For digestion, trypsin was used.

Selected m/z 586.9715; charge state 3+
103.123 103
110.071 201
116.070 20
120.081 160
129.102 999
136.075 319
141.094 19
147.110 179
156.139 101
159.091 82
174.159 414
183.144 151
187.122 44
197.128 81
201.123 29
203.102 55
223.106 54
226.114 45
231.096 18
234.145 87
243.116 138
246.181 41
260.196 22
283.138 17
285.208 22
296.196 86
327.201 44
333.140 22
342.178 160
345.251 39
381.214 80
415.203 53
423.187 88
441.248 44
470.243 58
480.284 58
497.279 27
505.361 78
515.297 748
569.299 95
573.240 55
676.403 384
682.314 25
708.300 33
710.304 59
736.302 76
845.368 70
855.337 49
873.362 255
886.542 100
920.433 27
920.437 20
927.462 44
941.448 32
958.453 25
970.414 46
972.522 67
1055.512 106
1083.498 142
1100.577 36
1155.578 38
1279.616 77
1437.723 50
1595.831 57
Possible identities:
* YSAHNYHPLPVVFSK | 0.99
Mods: none
Elemental formula: C84H119N21O21
Calculated mass: 1757.8889 Da
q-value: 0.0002
Order not fixed by the main ion series: S2-N5, P10-V11, S14-K15
Fragment assignments: 234.145: y2, 381.214: y3, 480.284: y4, 676.403: y6, 886.542: y8, 1595.831: y14, 573.240: b5, 736.302: b6, 873.362: b7, 970.414: b8, 1083.498: b9, 1279.616: b11, 129.102: y1-H2O, 223.106: a2, 845.368: a7, 296.196: PVV internal, 110.071: imm. H, 120.081: imm. F, 136.075: imm. Y